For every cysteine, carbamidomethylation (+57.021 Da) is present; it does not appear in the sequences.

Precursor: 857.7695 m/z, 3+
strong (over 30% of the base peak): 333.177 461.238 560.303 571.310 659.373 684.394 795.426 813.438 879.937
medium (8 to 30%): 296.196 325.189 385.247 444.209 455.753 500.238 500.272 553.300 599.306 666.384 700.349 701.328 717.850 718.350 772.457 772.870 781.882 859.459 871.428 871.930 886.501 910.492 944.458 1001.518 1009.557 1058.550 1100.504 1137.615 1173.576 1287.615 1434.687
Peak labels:
y3+ +GEK 333.177
y4+ +Q 461.238
y5+ +V 560.303
y6+ +V 659.373
y7+ +I 772.457
y8+ +N 886.501
y10+ +GD 1058.550
y11+ +D 1173.576
y12+ +N 1287.615
y13+ +F 1434.687
y13++ 717.850
y14++ +Q 781.882
y16++ +PV 879.937
y17++ +E 944.458
b4+ 385.247
b5+ +D 500.272
b6+ +A 571.310
b7+ +L 684.394
b8+ +E 813.438
b9+ +P 910.492
b10+ +V 1009.557
b11+ +Q 1137.615
y4-NH3+ 444.209
y14-H2O++ 772.870
y16-NH3++ 871.428
b3-H2O+ 296.196
b6-H2O+ 553.300
b7-H2O+ 666.384
b8-H2O+ 795.426
int. PVQ 325.189
int. PVQFND 701.328
y13++ isotope 718.350
y16-NH3++ isotope 871.930
Best match: LTVADALEPVQFNDGDNIVVQGEK, confident, 99%
Modifications: none | Chemical formula: C112H179N29O40 | Theoretical neutral mass: 2570.2864 Da | Mass error: +0.1 ppm | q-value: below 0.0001 | Neutral mass: 2570.287 Da | Residues whose order the peaks leave open: L1-A4, G15-D16, G22-K24

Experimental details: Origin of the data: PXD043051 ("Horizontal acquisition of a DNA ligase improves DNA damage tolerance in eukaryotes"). The sample comes from Adineta vaga. Sample details: material: whole animal soluble protein extract. Proteolytic enzyme: trypsin. These spectra were measured on timsTOF Pro.